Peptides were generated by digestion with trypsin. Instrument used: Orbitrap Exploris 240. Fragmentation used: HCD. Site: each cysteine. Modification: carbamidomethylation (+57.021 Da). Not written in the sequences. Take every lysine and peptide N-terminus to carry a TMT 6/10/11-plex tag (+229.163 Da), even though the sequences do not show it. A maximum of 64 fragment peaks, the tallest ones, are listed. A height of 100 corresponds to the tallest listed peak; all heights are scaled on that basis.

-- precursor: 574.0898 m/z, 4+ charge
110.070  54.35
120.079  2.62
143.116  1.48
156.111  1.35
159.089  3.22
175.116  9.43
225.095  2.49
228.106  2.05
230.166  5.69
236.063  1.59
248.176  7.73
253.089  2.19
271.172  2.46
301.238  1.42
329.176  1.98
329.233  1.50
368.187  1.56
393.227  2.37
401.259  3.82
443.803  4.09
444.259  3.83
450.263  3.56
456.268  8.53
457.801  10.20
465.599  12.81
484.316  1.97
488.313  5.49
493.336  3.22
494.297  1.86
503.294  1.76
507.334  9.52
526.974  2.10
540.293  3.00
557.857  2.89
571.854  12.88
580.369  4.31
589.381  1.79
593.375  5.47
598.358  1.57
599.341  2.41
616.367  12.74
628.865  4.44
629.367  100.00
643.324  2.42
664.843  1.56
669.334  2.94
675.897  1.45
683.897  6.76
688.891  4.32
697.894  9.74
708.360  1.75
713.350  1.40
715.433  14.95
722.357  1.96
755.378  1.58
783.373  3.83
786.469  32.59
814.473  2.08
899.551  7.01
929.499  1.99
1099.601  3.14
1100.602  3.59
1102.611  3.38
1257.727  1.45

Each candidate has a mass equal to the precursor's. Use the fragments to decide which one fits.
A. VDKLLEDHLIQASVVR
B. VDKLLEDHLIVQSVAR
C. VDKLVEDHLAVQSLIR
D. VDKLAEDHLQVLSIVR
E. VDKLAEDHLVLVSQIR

Candidate C. The number of matched b and y ions is 5 for A, 5 for B, 18 for C, 8 for D and 11 for E.

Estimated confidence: 0.99
Peak assignments: 629.367 [b7 2+], 110.070 [imm. H], 786.469 [y7], 715.433 [y6], 571.854 [b6 2+], 465.599 [b8 3+], 616.367 [y5], 457.801 [b4 2+], 697.894 [b8 2+], 507.334 [b5 2+], 175.116 [y1], 899.551 [y8], 230.166 [intact tag], 488.313 [y4], 688.891 [b8-H2O 2+], 444.259 [b2], 401.259 [b3 2+], 225.095 [internal DH-CO], 271.172 [y2-NH3], 599.341 [y5-NH3], 253.089 [internal DH], 526.974 [b10 3+], 329.176 [internal QSL], 503.294 [b9 3+], 598.358 [y5-H2O], 329.233 [b1], 1257.727 [b7], 301.238 [a1]